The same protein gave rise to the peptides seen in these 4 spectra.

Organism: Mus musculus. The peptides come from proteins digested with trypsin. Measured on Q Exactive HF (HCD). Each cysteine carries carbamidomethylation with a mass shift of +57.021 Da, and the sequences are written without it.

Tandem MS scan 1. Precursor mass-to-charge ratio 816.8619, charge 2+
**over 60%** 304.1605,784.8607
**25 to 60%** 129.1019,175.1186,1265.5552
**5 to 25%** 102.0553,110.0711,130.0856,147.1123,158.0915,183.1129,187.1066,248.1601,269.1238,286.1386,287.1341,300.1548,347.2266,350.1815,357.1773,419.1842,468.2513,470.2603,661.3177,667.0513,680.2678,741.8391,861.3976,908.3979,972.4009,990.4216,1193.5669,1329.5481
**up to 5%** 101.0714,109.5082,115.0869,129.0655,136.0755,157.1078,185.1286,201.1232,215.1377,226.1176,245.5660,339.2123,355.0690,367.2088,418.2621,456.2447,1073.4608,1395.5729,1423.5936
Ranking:
* (pyro)-QVREM(ox)EAELEDER 99%
Fragment annotation: 101.0714 [imm(Q)], 102.0553 [imm(E)], 157.1078 [y(1)-H2O], 158.0915 [y(1)-NH3], 175.1186 [y(1)], 183.1129 [a(2)], 287.1341 [y(2)-NH3], 304.1605 [y(2)], 339.2123 [a(3)], 350.1815 [b(3)-NH3], 367.2088 [b(3)], 419.1842 [y(3)], 661.3177 [y(5)], 784.8607 [parent-CH4SO++], 861.3976 [y(7)], 972.4009 [b(8)], 990.4216 [y(8)], 1265.5552 [b(11)-CH4SO], 1329.5481 [b(11)]

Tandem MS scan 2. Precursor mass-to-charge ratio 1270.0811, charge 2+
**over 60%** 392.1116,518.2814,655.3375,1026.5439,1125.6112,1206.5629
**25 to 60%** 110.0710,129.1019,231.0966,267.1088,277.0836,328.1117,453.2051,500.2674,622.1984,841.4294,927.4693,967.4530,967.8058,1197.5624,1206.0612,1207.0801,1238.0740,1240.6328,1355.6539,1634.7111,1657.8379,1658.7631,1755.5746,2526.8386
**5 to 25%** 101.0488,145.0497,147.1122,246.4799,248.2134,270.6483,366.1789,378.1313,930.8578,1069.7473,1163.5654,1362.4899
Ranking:
* TEM(ox)EDLM(ox)SSKDDVGKSVHELEK 99%
Fragment annotation: 110.0710 [imm(H)], 129.1019 [y(1)-H2O], 147.1122 [y(1)], 231.0966 [b(2)], 267.1088 [internal-HE], 277.0836 [internal-EM(ox)], 378.1313 [b(3)], 392.1116 [internal-M(ox)ED], 453.2051 [internal-SVHE], 500.2674 [y(4)-H2O], 518.2814 [y(4)], 622.1984 [b(5)], 655.3375 [y(5)], 841.4294 [y(7)], 1026.5439 [y(9)], 1125.6112 [y(10)], 1238.0740 [parent-CH4SO++], 1240.6328 [y(11)], 1355.6539 [y(12)], 1634.7111 [b(15)-CH4SO], 1657.8379 [y(15)]

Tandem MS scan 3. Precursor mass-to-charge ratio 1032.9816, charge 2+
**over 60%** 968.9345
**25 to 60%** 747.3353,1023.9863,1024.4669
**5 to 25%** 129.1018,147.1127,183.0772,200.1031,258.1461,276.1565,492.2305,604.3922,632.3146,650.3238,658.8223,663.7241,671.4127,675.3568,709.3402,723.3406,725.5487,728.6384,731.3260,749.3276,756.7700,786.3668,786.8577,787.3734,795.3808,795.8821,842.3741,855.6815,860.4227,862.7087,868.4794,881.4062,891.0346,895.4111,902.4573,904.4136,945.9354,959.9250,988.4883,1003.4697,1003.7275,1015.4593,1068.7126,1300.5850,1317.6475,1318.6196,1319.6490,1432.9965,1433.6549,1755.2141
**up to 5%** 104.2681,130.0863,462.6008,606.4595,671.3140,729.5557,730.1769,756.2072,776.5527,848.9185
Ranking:
* AQFERDLQGRDEQSEEK 99%
Fragment annotation: 129.1018 [y(1)-H2O], 130.0863 [y(1)-NH3], 147.1127 [y(1)], 183.0772 [b(2)-NH3], 200.1031 [b(2)], 258.1461 [y(2)-H2O], 276.1565 [y(2)], 492.2305 [y(4)], 632.3146 [b(5)], 658.8223 [b(11)++], 723.3406 [b(12)++], 731.3260 [y(6)-H2O], 747.3353 [b(6)], 749.3276 [y(6)], 786.3668 [y(13)-H2O++], 786.8577 [y(13)-NH3++], 787.3734 [b(13)++], 795.3808 [y(13)++], 795.8821 [y(13)++ M+1], 860.4227 [b(7)], 895.4111 [b(15)++], 959.9250 [b(16)++], 988.4883 [b(8)], 1023.9863 [parent-H2O++], 1024.4669 [parent-NH3++], 1318.6196 [y(11)], 1433.6549 [y(12)]

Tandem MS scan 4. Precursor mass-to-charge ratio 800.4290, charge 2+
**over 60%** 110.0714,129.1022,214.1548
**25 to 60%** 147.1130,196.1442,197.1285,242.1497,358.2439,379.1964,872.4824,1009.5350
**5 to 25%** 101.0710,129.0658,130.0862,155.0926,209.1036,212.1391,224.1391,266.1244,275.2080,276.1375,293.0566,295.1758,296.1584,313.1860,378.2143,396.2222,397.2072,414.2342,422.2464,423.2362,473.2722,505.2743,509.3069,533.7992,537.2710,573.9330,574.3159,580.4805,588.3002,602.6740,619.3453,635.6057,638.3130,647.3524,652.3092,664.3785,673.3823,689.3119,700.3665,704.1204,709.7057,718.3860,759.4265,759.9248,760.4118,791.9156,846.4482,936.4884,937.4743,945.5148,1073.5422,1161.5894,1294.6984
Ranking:
* QIATLHAQVTDM(ox)KK 99%
Fragment annotation: 101.0710 [a(1)], 110.0714 [imm(H)], 129.1022 [y(1)-H2O], 130.0862 [y(1)-NH3], 147.1130 [y(1)], 209.1036 [internal-HA], 214.1548 [a(2)], 224.1391 [b(2)-H2O], 242.1497 [b(2)], 275.2080 [y(2)], 276.1375 [internal-M(ox)K], 295.1758 [b(3)-H2O], 296.1584 [b(3)-NH3], 313.1860 [b(3)], 358.2439 [y(3)-CH4SO], 396.2222 [b(4)-H2O], 397.2072 [b(4)-NH3], 414.2342 [b(4)], 422.2464 [y(3)], 423.2362 [b(8)-H2O++], 473.2722 [y(4)-CH4SO], 509.3069 [b(5)-H2O], 537.2710 [y(4)], 574.3159 [y(5)-CH4SO], 638.3130 [y(5)], 647.3524 [b(6)-NH3], 664.3785 [b(6)], 718.3860 [b(7)-NH3], 791.9156 [parent-NH3++], 846.4482 [b(8)-NH3], 872.4824 [y(8)-CH4SO], 936.4884 [y(8)], 945.5148 [b(9)-NH3], 1073.5422 [y(9)], 1161.5894 [b(11)-NH3]

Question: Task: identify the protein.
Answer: Myosin-9 (Myh9, Q8VDD5).